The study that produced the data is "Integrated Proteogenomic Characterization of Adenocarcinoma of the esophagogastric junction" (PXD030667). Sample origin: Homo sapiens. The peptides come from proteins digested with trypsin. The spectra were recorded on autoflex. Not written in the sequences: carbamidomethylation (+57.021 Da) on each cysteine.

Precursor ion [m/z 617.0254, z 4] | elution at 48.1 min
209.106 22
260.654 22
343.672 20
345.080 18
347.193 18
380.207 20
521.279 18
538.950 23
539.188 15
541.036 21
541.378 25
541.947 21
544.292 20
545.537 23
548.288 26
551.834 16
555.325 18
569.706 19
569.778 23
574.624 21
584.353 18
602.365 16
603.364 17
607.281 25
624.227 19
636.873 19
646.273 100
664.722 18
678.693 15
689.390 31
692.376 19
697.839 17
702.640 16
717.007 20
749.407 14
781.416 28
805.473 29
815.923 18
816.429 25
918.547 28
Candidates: {"RGPS[Phospho]PACS[Phospho]DSSTLALIHSALHK": 0.55, "RGPS[Phospho]PACSDSS[Phospho]TLALIHSALHK": 0.20, "RGPS[Phospho]PACSDS[Phospho]STLALIHSALHK": 0.15, "RGPS[Phospho]PACSDSST[Phospho]LALIHSALHK": 0.05}
Source protein: Rootletin (CROCC, Q5TZA2); Protein positions: 509-530; Organism: Homo sapiens; Neutral mass: 2464.072 Da
What each peak is under the best match: 555.33 -> y5; 692.38 -> y6; 805.47 -> y7; 918.55 -> y8; 551.83 -> y10++; 602.37 -> y11++; 689.39 -> y13++; 607.28 -> y16+++; 646.27 -> b6; 636.87 -> y12-H2O++; 781.42 -> y15-H3PO4++; 380.21 -> b4-H3PO4; 548.29 -> b6-H3PO4; 539.19 -> b10-H3PO4++